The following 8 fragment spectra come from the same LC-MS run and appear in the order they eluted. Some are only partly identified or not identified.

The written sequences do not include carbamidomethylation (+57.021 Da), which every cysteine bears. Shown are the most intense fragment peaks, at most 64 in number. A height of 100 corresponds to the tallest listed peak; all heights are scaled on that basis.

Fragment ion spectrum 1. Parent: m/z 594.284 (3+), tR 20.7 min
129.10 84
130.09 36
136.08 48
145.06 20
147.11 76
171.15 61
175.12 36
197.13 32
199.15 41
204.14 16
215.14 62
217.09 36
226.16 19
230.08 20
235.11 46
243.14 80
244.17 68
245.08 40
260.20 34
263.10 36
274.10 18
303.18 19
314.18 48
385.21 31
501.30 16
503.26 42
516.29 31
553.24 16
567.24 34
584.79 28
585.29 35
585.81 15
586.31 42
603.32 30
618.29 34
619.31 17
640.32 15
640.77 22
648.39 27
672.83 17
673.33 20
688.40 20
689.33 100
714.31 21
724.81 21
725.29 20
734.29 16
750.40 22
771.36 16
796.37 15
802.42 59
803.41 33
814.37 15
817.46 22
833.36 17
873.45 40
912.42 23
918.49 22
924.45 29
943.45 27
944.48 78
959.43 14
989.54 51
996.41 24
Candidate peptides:
* SGEYHCVYHFVSAPK, near certain, 99%
Formula: C81H113N21O23S | Matched intensity: 26% | Bond coverage: 8 of 14
Fragment ions:
ion	m/z
y1-18	129.10
y1-17	130.09
immonium Y	136.08
b2	145.06
y1	147.11
y2	244.17
b3	274.10
y4-17	385.21
y5	501.30
b9^2+	567.24
b10^2+	640.77
y6	648.39
y11^2+	672.83
y11^2+ 13C	673.33
b12-18^2+	724.81
b8	996.41

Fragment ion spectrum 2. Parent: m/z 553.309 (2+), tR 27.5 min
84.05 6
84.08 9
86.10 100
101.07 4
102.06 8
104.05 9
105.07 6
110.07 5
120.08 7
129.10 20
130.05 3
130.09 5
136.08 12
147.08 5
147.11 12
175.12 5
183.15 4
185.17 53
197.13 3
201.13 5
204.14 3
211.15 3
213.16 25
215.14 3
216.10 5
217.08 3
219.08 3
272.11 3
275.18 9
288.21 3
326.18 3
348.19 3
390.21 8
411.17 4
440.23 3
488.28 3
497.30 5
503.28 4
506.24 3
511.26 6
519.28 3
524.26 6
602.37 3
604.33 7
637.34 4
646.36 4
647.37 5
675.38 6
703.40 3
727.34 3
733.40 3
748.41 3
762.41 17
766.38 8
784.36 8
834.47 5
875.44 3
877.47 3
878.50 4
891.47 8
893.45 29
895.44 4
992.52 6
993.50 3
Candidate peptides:
* IVMSATLDAGK, near certain, 99%
Formula: C47H84N12O16S | Matched intensity: 62% | Bond coverage: 9 of 10
Fragment ions:
ion	m/z
immonium K-17	84.08
immonium L/I	86.10
immonium M	104.05
y1-18	129.10
y1-17	130.09
y1	147.11
a2	185.17
int(TL-18)	197.13
y2	204.14
b2	213.16
int(TL)	215.14
int(MS)	219.08
y3	275.18
y4	390.21
y6	604.33
y7	675.38
y8	762.41
y9-18	875.44
y9	893.45
y10	992.52

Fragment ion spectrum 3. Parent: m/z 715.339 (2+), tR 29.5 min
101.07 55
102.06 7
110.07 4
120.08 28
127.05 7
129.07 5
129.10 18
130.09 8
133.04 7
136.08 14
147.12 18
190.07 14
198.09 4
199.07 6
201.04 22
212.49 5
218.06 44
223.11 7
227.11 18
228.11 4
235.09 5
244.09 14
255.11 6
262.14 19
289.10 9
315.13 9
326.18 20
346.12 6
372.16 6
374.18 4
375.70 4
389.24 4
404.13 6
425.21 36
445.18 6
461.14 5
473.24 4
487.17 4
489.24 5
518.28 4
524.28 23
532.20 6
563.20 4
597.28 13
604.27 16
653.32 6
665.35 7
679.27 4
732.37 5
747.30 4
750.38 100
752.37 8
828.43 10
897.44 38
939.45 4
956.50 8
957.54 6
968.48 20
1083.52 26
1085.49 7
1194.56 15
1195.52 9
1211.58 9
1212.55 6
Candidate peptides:
* ESEQQYFEIEK, very likely, 90%
Formula: C63H92N14O24 | Matched intensity: 23% | Bond coverage: 6 of 10
Fragment ions:
ion	m/z
immonium Q	101.07
a1	102.06
immonium F	120.08
y1-18	129.10
y1-17	130.09
immonium Y	136.08
y1	147.12
b2-18	199.07
b3	346.12
y3	389.24
y4	518.28
y5	665.35
b6-18	747.30
y6	828.43
y7-17	939.45

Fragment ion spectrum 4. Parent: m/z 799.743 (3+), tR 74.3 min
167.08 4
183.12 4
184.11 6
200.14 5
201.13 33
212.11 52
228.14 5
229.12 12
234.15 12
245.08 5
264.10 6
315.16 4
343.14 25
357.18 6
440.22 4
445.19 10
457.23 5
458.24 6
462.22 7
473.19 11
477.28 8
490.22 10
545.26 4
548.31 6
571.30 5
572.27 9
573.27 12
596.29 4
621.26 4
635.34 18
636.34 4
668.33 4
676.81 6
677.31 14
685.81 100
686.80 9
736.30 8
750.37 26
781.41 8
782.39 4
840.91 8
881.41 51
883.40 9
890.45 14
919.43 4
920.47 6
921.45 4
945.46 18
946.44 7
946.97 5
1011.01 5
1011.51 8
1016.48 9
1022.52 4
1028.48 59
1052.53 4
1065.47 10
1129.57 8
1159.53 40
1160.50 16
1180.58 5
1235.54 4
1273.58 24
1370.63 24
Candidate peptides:
* LMDHVGTEPSIKEDQVIQLMN, likely, 70%
* none of these, long shot, 30%
Fragment ions:
ion	m/z
y2	264.10
b5	596.29
b15^2+	840.91
b16-18^2+	881.41
b8	883.40
b16^2+	890.45
b17^2+	946.97
b18^2+	1011.01
b18^2+ 13C	1011.51
b11	1180.58

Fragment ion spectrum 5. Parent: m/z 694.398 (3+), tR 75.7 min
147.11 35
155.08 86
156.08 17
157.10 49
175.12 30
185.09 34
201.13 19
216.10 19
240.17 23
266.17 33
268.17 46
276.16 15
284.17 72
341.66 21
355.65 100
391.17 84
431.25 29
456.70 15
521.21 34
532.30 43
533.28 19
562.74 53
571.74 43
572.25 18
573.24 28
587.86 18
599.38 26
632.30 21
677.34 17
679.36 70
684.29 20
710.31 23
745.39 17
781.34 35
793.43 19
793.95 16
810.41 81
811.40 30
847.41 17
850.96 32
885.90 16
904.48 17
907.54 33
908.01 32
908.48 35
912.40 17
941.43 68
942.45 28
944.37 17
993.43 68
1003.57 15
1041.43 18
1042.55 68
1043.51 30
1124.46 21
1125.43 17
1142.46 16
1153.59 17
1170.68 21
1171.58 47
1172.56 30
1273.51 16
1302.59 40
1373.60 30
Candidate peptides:
* GPILDNSTLQSEVKPILEK, very likely, 90%
Formula: C92H157N23O31 | Matched intensity: 17% | Bond coverage: 7 of 18
Fragment ions:
ion	m/z
y1	147.11
b2	155.08
a3	240.17
b3	268.17
y2	276.16
y5	599.38
b7-18	679.36
y15^2+	850.96
y18-18^2+	1003.57
y10	1170.68

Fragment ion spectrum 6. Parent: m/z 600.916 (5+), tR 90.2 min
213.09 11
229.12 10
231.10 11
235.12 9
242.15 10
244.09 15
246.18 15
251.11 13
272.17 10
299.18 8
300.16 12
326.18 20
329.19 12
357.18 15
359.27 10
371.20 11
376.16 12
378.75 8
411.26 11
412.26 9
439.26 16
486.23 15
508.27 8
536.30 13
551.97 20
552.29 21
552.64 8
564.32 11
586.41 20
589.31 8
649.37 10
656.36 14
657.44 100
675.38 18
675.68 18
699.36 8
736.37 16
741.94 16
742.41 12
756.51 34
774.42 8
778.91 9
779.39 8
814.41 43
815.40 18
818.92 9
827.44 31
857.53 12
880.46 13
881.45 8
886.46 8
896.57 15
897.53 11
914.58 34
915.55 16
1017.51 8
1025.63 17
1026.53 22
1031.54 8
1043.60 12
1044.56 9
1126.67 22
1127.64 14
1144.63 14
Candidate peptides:
* LPDLPYDYGALEPHINAQIMQLHHSK, very likely, 90%
Formula: C136H206N36O39S | Matched intensity: 27% | Bond coverage: 10 of 25
Fragment ions:
ion	m/z
int(GAL)	242.15
int(INA)	299.18
b3	326.18
y3	371.20
int(PYD)	376.16
a4	411.26
b4	439.26
y4	508.27
b5	536.30
y14^3+	551.97
y9-18^2+	552.29
y17^3+	656.36
y13^2+	778.91
b7	814.41
y14-17^2+	818.92
y14^2+	827.44
y7	880.46

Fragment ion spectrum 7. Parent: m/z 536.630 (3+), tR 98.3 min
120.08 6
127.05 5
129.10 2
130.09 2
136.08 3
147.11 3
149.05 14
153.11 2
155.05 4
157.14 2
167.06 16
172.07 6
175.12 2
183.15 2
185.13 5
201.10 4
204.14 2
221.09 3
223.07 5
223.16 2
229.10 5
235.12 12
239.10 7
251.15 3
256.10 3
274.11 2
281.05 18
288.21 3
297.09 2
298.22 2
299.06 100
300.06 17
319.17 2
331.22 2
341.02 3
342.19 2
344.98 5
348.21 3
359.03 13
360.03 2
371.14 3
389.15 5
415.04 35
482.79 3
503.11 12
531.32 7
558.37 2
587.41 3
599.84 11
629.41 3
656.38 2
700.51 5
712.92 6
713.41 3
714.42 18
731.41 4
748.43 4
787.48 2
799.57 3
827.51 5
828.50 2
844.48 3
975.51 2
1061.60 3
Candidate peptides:
* GNDFLPHLPSLEIR, very likely, 85%
* none of these, long shot, 15%
Formula: C73H114N20O21 | Matched intensity: 13% | Bond coverage: 7 of 13
Fragment ions:
ion	m/z
immonium F	120.08
b2-17	155.05
b2	172.07
y1	175.12
y2	288.21
y8^2+	482.79
y9^2+	531.32
y6	714.42
y7	827.51
y9	1061.60

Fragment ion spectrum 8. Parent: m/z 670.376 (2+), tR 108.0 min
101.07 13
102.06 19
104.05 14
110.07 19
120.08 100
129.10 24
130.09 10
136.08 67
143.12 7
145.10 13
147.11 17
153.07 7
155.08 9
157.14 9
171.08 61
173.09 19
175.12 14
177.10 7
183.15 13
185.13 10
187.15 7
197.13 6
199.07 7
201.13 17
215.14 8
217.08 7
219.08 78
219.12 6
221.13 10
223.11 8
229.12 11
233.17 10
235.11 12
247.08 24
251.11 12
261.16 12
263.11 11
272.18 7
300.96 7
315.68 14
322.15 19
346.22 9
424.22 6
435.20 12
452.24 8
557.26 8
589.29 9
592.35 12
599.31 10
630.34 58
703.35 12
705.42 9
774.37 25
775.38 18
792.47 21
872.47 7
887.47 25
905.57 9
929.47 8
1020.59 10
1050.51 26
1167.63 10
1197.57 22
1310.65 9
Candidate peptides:
* ATFDLSLFVAQK, very likely, 90%
Formula: C63H98N14O18 | Matched intensity: 25% | Bond coverage: 7 of 11
Fragment ions:
ion	m/z
immonium Q	101.07
immonium F	120.08
y1-18	129.10
y1-17	130.09
a2	145.10
y1	147.11
b2-18	155.08
b2	173.09
y3	346.22
y5	592.35
y7	792.47
y8	905.57
y9	1020.59
y10	1167.63

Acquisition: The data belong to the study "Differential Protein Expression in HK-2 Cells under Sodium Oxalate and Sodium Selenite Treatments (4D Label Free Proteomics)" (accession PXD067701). The sample was obtained from Homo sapiens. Conditions of this sample: strain: HK-2; material: cells; treatment: sodium oxalate. The proteins underwent trypsin digestion. Which instrument and fragmentation? Q Exactive and HCD.